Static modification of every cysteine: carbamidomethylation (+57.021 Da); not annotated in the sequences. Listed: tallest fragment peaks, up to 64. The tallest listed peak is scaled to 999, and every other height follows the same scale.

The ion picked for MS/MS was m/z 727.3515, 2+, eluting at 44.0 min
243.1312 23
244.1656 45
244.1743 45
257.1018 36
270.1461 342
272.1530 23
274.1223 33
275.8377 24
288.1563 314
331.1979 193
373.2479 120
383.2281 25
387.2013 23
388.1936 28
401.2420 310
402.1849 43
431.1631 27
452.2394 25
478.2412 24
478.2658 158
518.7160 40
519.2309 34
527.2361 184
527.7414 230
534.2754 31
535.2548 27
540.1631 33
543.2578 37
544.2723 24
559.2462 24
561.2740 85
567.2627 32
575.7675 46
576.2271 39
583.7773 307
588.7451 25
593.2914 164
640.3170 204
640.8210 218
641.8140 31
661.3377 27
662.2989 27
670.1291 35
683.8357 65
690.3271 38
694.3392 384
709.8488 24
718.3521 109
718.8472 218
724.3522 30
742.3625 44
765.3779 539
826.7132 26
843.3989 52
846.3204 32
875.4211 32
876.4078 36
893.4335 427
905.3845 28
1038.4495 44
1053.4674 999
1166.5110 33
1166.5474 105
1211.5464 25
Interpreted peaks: y2 +PK 244.1656, y3 +S 331.1979, y4 +F 478.2658, y5 +D 593.2914, y6 +T 694.3392, y7 +A 765.3779, y8 +Q 893.4335, y9 +C 1053.4674, y9^2 527.2361, y10 +I 1166.5474, y10^2 583.7773, y11^2 +L 640.3170, y12^2 +S 683.8357, b3 +SSL 288.1563, b4 +I 401.2420, b5 +C 561.2740, y8-H2O 875.4211, y8-NH3 876.4078, b3-H2O 270.1461, b4-H2O 383.2281, b5-H2O 543.2578, b7-H2O 742.3625, b8-H2O 843.3989, p-H2O^2 718.3521, p-NH3^2 718.8472, int(IC) 274.1223, y9^2+i 527.7414, y11^2+i 640.8210
Possible identities:
1) SSLICQATDFSPK (99%)
Mods: only the fixed ones
Elemental formula: C62H100N16O22S
Precursor mass error: -2.4 ppm
Share of listed intensity explained: 83%
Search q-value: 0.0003
Measured neutral mass: 1452.688 Da

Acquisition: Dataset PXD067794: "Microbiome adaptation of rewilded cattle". Sample from Bos taurus. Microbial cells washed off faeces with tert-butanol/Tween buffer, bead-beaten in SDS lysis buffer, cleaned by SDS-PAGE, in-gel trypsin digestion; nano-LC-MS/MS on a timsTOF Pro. The sample: material: feces; setting: rewilded free-ranging herd, forest and coastal foraging; extract: microbial cell protein, in-gel tryptic digest. Protein cleavage by trypsin. Measured on timsTOF Pro.